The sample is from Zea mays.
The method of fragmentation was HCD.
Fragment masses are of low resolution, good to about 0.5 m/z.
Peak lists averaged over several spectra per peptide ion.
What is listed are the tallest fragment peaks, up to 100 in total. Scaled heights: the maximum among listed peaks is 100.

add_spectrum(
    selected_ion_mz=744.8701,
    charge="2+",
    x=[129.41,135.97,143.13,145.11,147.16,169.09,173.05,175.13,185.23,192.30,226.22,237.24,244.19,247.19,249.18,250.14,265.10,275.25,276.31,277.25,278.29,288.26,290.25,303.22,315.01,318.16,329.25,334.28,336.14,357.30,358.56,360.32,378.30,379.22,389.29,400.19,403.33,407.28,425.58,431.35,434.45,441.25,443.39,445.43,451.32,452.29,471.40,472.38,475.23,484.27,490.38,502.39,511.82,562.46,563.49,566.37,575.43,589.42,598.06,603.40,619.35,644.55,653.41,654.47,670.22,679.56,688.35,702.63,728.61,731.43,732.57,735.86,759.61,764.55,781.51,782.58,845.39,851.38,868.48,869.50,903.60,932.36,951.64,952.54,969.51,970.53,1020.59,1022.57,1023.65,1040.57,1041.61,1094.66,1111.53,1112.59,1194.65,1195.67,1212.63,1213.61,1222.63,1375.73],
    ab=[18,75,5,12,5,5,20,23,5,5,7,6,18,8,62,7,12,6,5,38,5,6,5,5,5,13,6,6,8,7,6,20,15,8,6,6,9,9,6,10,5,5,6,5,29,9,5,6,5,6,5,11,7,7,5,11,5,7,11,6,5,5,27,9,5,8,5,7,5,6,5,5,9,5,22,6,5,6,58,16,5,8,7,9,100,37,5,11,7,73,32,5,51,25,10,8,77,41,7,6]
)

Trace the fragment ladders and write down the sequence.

Since the precursor at m/z 744.8701 has charge 2+, its neutral mass is 1487.726 Da.

y series, read from the C-terminus, beginning at water plus a proton (19.018):
y1 175.13: +156.11 = R
y2 288.26: +113.13 = L/I
y3 451.32: +163.06 = Y
y4 566.37: +115.05 = D
y5 653.41: +87.04 = S
y6 781.51: +128.10 = K/Q
y7 868.48: +86.97 = S
y8 969.51: +101.03 = T
y9 1040.57: +71.06 = A
y10 1111.53: +70.96 = A
y11 1212.63: +101.10 = T
y12 1375.73: +163.10 = Y
Between the last y ion and the whole peptide (MH+): 113.00 = L/I

The b series goes from the N-terminus, and its starting value is a proton (1.007):
b2 277.25: +276.24 = a gap consistent with E + F, or E + M(+15.99), or L/I + Y
b3 378.30: +101.05 = T

Result: IYTAATSQSDYLR, 1487.726 Da (calculated). The steps do not tell L from I or K from Q, so the letters chosen there are not shown by the ladders.

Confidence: 0.99
Fragment matches: y8 at 969.51, y11 at 1212.63, Y immonium at 135.97, y9 at 1040.57, a2 at 249.18, y7 at 868.48, y10 at 1111.53, y11 iso1 at 1213.61, b2 at 277.25, y8 iso1 at 970.53, y9 iso1 at 1041.61, y3 at 451.32, y5 at 653.41, y10 iso1 at 1112.59, y1 at 175.13, y6 at 781.51, b3-H2O at 360.32, y7 iso1 at 869.50, b3 at 378.30, y4 at 566.37, y11-H2O²⁺ at 598.06, y9-H2O at 1022.57, b5-H2O at 502.39, y11-H2O at 1194.65, b4-H2O at 431.35, y3 iso1 at 452.29, y5 iso1 at 654.47, y8-NH3 at 952.54, y11-H2O iso1 at 1195.67, y9-H2O iso1 at 1023.65, y12 at 1375.73, b6-H2O at 603.40, y2 at 288.26, y7-NH3 at 851.38, y6 iso1 at 782.58, y10-NH3 at 1094.66, b10-H2O at 1020.59, y12²⁺ at 688.35